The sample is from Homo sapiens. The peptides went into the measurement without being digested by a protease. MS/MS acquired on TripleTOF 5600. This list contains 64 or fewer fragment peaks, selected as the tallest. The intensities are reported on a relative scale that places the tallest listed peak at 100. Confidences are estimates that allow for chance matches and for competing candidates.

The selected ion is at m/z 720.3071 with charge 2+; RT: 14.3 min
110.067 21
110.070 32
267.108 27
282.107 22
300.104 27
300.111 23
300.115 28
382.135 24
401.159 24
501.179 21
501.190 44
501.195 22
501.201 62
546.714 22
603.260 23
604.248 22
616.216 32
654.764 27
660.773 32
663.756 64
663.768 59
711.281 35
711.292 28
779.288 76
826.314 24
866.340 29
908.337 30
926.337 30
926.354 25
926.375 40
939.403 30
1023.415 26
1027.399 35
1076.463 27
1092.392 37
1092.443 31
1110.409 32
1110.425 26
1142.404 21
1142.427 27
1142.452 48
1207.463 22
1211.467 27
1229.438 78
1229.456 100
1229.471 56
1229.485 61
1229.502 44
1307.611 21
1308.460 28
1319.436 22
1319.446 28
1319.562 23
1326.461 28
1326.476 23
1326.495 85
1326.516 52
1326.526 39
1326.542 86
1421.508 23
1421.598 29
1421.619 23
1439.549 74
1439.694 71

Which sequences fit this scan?
IPSDTFYDHEDT (prob. 0.99)

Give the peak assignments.
501.195 y_4; 616.216 y_5; 779.288 y_6; 926.354 y_7; 1027.399 y_8; 1142.427 y_9; 1229.456 y_10; 1326.516 y_11; 663.756 y_11++; 939.403 b_8; 1076.463 b_9; 603.260 b_10++; 660.773 b_11++; 908.337 y_7-H2O; 1211.467 y_10-H2O; 654.764 y_11-H2O++; 711.292 p-H2O++; 382.135 int DHE; 110.070 immonium H